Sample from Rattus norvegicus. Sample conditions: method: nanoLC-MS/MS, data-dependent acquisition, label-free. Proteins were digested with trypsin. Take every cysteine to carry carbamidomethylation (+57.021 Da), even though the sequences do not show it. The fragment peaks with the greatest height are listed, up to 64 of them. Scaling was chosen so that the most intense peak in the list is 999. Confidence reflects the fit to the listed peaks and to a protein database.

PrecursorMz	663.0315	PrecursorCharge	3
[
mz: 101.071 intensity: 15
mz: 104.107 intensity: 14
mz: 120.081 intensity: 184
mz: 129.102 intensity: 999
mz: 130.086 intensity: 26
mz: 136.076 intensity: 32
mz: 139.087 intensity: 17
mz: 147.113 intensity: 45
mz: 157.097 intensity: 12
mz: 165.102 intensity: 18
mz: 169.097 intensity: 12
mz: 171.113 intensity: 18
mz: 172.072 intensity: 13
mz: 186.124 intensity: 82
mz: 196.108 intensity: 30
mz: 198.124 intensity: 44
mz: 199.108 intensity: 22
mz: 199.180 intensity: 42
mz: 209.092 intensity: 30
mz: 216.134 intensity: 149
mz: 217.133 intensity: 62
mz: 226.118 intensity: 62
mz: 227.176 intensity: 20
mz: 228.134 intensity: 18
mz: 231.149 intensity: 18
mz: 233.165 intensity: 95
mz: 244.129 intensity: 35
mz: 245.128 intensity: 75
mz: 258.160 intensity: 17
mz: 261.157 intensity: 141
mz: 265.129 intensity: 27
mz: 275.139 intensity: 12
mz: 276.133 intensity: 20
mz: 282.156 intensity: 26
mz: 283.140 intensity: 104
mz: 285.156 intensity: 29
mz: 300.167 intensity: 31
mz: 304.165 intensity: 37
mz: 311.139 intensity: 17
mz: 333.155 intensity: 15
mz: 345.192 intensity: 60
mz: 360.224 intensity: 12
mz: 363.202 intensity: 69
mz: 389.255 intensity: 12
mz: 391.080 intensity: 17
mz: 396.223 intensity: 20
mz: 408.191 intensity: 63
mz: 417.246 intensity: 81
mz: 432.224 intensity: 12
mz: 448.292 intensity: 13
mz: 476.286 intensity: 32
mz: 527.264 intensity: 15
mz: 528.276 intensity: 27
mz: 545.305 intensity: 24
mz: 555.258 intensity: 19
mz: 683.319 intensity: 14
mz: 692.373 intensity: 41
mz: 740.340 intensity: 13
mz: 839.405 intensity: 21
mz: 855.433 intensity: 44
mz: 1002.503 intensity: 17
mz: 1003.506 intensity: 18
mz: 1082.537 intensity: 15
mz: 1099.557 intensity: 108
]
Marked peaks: 147.113 y1, 261.157 y2, 360.224 y3, 417.246 y4, 545.305 y5, 692.373 y6, 855.433 y7, 1002.503 y8, 1099.557 y9, 216.134 b2, 363.202 b3, 476.286 b4, 129.102 y1-H2O, 130.086 y1-NH3, 244.129 y2-NH3, 528.276 y5-NH3, 1082.537 y9-NH3, 198.124 b2-H2O, 199.108 b2-NH3, 345.192 b3-H2O, 448.292 a4, 285.156 int ING, 300.167 int NGK, 333.155 int FQG, 389.255 int KFL, 408.191 int PFY, 432.224 int FQGV, 555.258 int PFYF, 683.319 int PFYFQ, 740.340 int PFYFQG, 101.071 imm(Q), 120.081 imm(F), 136.076 imm(Y), 1003.506 y8 M+1
Potential peptides:
1. SKFLINGKPFYFQGVNK (prob. 99%)
PTMs: none | Molecular formula: C96H143N23O23 | Calculated monoisotopic mass: 1986.0727 Da | Error: -0.0 ppm | Intensity explained: 72% | Backbone bonds with an ion: 12 of 16 | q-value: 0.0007 | Source protein: Beta-glucuronidase (Gusb, P06760) | Organism: Rattus norvegicus